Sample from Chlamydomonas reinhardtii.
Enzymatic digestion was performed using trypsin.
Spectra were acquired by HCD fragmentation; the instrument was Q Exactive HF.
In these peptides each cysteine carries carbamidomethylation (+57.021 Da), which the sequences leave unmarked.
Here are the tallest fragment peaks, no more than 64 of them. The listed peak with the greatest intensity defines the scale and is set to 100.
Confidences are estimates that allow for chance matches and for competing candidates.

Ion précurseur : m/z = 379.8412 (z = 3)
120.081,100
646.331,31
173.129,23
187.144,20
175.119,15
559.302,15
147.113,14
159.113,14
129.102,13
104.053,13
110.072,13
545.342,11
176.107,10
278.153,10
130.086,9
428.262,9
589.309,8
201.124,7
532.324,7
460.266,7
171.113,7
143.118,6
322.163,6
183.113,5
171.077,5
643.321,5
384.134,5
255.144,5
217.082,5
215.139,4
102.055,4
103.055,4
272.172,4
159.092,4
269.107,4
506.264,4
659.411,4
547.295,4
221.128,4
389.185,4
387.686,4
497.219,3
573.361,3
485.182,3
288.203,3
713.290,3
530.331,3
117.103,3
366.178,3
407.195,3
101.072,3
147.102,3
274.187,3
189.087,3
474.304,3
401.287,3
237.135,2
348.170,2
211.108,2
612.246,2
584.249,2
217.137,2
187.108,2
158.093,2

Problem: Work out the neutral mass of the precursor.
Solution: Multiplying (m/z − 1.00728) by 3 gives a neutral mass of 1136.502 Da.

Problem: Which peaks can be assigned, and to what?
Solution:
* 147.11 = y1
* 278.15 = y2
* 407.20 = y3
* 506.26 = y4
* 643.32 = y5
* 322.16 = y5++
* 387.69 = y6++
* 129.10 = y1-H2O
* 130.09 = y1-NH3
* 389.19 = y3-H2O
* 221.13 = a2
* 366.18 = internal-HVE
* 384.13 = internal-DMH
* 485.18 = internal-TDMH
* 497.22 = internal-MHVE
* 102.06 = imm E
* 104.05 = imm M
* 110.07 = imm H
* 120.08 = imm F

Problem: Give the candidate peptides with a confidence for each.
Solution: FTDMHVEMK, 0.99